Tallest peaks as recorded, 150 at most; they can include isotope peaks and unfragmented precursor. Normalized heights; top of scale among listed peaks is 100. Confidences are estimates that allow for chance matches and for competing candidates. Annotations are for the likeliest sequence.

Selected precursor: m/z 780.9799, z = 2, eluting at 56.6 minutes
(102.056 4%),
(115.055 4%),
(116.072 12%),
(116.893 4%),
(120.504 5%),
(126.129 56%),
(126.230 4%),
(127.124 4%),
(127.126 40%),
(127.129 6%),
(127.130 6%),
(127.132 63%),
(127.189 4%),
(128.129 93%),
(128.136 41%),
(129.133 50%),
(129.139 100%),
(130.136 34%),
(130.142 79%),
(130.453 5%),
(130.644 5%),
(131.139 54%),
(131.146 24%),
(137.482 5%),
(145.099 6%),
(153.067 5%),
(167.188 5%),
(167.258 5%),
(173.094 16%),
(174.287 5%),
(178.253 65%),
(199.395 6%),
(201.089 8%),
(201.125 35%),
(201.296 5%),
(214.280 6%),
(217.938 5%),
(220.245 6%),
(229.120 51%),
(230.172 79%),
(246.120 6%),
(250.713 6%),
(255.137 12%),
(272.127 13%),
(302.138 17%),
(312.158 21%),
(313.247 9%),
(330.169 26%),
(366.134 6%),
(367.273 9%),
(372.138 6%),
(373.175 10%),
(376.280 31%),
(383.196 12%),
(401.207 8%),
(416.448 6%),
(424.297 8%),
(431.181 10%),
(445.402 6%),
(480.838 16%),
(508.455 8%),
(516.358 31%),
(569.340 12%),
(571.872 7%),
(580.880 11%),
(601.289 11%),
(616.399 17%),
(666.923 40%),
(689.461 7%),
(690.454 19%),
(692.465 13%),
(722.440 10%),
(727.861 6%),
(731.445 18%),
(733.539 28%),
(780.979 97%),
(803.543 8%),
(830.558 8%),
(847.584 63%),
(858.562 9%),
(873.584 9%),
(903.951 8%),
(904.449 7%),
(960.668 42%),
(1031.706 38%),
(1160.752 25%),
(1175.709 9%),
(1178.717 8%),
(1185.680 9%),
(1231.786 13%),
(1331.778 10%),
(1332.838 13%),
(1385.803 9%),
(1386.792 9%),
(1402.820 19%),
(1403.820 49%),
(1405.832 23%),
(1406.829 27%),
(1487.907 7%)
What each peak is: y1 (376.280), y2 (733.539), y3 (847.584), y4 (960.668), y5 (1031.706), y5^2+ (516.358), y6 (1160.752), y6^2+ (580.880), y7 (1231.786), y7^2+ (616.399), y8 (1332.838), y8^2+ (666.923), y9^2+ (731.445), b2 (229.120), b3 (330.169), b4 (401.207), b6 (601.289), b9 (1185.680), y3-NH3 (830.558), y6-H2O^2+ (571.872), y9-H2O^2+ (722.440), b3-H2O (312.158), b4-H2O (383.196), a2 (201.125), parent^2+ (780.979), internal TA-CO (145.099), internal TA (173.094), internal AE (201.089), internal AEA (272.127), internal ETA (302.138), internal TAEA (373.175), internal ETAE (431.181), imm(E) (102.056), cleaved tag (230.172), reporter ion (126.129), reporter ion (127.124), reporter ion (127.126), reporter ion (127.129), reporter ion (127.130), reporter ion (127.132), reporter ion (128.129), reporter ion (128.136), reporter ion (129.133), reporter ion (129.139), reporter ion (130.136), reporter ion (130.142), reporter ion (131.139), reporter ion (131.146)
First choice: VETAEAINK[+229.1629]K[+229.1629]
Confidence: almost certain, 99%
Mods: a TMT 6/10/11-plex tag on K9 and a TMT 6/10/11-plex tag on K10; Molecular formula: C63[13C]8H123N15[15N]2O21; Calculated monoisotopic mass: 1559.9289 Da; Intensity explained: 74%; Bond coverage: 9 of 9; Taxon: Desulfitobacterium hafniense; Observed mass: 1559.945 Da; Order not fixed by the main ion series: none

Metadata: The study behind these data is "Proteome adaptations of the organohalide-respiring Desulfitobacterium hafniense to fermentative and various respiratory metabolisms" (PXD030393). Sample origin: Desulfitobacterium hafniense DCB-2. The peptides result from digestion with trypsin. Peptides were fragmented with HCD and the spectra were recorded on Orbitrap Fusion Lumos.